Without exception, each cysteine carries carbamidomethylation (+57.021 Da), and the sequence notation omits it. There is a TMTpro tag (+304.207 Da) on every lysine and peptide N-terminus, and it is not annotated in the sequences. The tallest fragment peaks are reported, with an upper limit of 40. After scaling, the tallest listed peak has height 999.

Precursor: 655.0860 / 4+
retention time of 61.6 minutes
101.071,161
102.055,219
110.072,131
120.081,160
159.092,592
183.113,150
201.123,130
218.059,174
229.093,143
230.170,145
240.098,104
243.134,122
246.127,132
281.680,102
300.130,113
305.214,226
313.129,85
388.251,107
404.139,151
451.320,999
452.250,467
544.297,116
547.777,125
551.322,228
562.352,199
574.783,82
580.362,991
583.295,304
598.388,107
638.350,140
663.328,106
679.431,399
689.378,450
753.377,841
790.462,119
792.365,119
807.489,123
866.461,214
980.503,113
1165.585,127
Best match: M(+15.99)VSDINNAWGCLEQVEK 99%
Modified residues: oxidation on M1
Error: -0.9 ppm
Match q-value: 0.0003
Source protein: Alpha-actinin-1 (ACTN1, P12814)
Location: 360-376
Organism: Homo sapiens
Ion assignments:
y1	451.32
y2	580.36
y3	679.43
y4	807.49
b1	452.25
b2	551.32
b3	638.35
b4	753.38
b5	866.46
b6	980.50
b8	1165.59
y2-H2O	562.35
y2-H2O²⁺	281.68
y4-NH3	790.46
b4-CH4SO	689.38
internal GC	218.06
internal NN	229.09
internal LE	243.13
internal NNA	300.13
internal WGC	404.14
imm. Q	101.07
imm. E	102.06
imm. W	159.09
whole tag	305.21

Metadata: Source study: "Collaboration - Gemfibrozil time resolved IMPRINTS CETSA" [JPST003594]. The sample was obtained from Homo sapiens. Sample details: strain: PC3; fraction: 12. enzyme=trypsin. Acquired on Q Exactive with HCD.